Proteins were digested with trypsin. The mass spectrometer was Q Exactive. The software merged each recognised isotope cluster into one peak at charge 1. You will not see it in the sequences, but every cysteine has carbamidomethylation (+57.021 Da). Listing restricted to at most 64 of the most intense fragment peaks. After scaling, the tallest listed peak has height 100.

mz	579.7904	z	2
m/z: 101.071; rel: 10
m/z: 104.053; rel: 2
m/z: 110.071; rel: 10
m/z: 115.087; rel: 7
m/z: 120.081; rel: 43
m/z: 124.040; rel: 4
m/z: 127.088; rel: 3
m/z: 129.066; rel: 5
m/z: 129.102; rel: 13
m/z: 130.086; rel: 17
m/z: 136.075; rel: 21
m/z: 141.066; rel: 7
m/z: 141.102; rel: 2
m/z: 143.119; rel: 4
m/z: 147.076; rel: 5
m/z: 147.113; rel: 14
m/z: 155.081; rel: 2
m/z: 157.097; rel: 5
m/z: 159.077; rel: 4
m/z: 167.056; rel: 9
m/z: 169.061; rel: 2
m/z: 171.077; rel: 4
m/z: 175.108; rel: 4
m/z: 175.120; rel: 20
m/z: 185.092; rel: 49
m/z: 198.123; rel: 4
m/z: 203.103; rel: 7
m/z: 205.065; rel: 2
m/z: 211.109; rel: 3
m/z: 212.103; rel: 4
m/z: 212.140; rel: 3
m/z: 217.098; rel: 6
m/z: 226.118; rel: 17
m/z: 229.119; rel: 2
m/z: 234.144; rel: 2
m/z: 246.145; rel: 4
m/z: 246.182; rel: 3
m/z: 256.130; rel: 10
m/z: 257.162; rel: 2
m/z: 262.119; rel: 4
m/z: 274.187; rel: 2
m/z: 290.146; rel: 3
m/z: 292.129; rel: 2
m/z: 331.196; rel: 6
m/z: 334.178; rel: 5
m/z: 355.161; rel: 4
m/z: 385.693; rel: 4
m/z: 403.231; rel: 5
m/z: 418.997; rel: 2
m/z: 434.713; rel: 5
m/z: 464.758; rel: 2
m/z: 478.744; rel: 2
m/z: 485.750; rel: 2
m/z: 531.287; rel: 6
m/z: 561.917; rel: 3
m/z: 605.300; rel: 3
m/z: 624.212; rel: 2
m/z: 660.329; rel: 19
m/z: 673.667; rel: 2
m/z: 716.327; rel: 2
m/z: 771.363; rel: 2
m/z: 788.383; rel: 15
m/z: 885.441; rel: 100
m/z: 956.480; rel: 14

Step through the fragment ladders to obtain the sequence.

A neutral mass of 1157.566 Da follows from the precursor at m/z 579.7904 with charge 2+.

Stepping through the y ions from the C-terminus, beginning from water plus a proton (19.018):
y1 175.120: +156.102 = R
y2 290.146: +115.026 = D
y3 403.231: +113.085 = L/I
y4 531.287: +128.056 = Q
y5 660.329: +129.042 = E
y6 788.383: +128.054 = Q
y7 885.441: +97.058 = P
y8 956.480: +71.039 = A
Final y -> MH+: 202.09 = a gap that may be A + M, or T + T (this step gives no order)

These singly charged ions give only part of the sequence: <gap 202.09>APQEQLDR. Mass does not tell L from I, so L stands for either.

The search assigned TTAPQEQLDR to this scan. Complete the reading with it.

202.09 Da is TT, whose residues add up to 202.095.
Its calculated mass is 1157.568 Da, and the precursor gives 1157.566.

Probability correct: 99%
Assignments: 101.071 [immonium Q]; 175.108 [a2]; 175.120 [y1]; 185.092 [b2-H2O]; 198.123 [int PQ-CO]; 203.103 [b2]; 226.118 [int PQ]; 229.119 [int LD]; 246.145 [a3]; 256.130 [b3-H2O]; 290.146 [y2]; 355.161 [int PQE]; 385.693 [y6-H2O++]; 403.231 [y3]; 434.713 [y7-NH3++]; 478.744 [y8++]; 531.287 [y4]; 660.329 [y5]; 771.363 [y6-NH3]; 788.383 [y6]; 885.441 [y7]; 956.480 [y8]